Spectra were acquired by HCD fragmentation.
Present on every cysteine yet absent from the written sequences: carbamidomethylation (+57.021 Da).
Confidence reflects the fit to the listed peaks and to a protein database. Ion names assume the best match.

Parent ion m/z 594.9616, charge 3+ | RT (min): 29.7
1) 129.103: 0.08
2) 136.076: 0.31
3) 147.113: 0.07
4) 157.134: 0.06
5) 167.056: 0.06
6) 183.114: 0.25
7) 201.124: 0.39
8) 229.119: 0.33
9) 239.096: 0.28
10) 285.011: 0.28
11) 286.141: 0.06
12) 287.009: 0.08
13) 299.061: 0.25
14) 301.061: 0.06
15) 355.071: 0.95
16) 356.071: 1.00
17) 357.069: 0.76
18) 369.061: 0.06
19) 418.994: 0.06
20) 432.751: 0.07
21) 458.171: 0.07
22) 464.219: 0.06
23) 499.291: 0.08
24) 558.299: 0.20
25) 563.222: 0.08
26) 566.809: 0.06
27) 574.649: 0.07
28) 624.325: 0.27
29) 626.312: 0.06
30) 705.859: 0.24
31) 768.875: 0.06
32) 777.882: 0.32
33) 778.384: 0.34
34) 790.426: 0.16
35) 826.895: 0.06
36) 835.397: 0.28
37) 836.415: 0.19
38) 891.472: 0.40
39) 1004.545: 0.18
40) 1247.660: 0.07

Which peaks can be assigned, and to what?
147.113: y1+ +K, 499.291: y5+, 790.426: y8+ +GHP, 891.472: y9+ +T, 1004.545: y10+ +L, 566.809: y11++ +Q, 624.325: y12++ +D, 705.859: y13++ +Y, 777.882: y15++ +GS, 835.397: y16++ +D, 229.119: b2+ +LD, 286.141: b3+ +G, 129.103: y1-H2O+, 558.299: y11-NH3++, 768.875: y15-H2O++, 826.895: y16-NH3++, 201.124: a2+, 136.076: immonium Y, 778.384: y15++ isotope

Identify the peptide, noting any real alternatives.
LDGSYDQLTGHPPGPTK, confident